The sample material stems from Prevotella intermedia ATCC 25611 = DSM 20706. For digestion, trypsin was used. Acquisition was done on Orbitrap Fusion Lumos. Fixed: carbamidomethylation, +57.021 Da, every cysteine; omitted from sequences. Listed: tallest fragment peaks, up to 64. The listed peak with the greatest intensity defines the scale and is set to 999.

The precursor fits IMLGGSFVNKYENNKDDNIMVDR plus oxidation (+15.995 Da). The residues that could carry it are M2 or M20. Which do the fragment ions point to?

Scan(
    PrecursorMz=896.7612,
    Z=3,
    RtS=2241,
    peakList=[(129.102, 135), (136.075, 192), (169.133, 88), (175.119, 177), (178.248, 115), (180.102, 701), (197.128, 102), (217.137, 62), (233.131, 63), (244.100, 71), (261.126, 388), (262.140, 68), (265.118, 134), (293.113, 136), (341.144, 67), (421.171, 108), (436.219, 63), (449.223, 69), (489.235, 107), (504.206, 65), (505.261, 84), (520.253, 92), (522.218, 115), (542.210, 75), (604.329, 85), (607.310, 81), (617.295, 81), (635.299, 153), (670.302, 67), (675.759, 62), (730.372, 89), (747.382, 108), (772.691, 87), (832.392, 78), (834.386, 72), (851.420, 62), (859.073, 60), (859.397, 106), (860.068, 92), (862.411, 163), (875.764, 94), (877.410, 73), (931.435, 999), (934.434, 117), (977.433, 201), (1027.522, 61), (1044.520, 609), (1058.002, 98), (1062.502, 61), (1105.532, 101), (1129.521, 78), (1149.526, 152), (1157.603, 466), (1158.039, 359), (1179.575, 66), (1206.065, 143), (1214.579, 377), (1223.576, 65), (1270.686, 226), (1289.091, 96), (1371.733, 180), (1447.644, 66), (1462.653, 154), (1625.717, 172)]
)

The observation of b2+ at 261.126, y20++ at 1158.039 and y21++ at 1214.579 is consistent with M2 and inconsistent with M20. The peptide is IM(ox)LGGSFVNKYENNKDDNIMVDR, with the modification on M2.

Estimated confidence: 0.99
Annotation: 261.126 (b2+), 1214.579 (y21++), 1158.039 (y20++), 977.433 (y8+), 136.075 (Y immonium), 175.119 (y1+), 1625.717 (y13+), 862.411 (y7+), 1462.653 (y12+), 1149.526 (y20-NH3++), 1206.065 (y21-NH3++), 934.434 (y15++), 747.382 (y6+), 197.128 (b2-CH4SO+), 1105.532 (y9+), 520.253 (y4+), 1129.521 (y19++), 877.410 (y14++), 233.131 (a2+), 859.073 (y22+++)
Apparently also in the isolation window: YEQTLILPDDVDKDK (2+), giving 262.140 (y2+), 293.113 (b2+), 421.171 (b3+), 505.261 (y4+), 522.218 (b4+), 604.329 (y5+), 635.299 (b5+), 834.386 (y7+), 931.435 (y8+), 1044.520 (y9+), 1157.603 (y10+), 1270.686 (y11+), 1371.733 (y12+)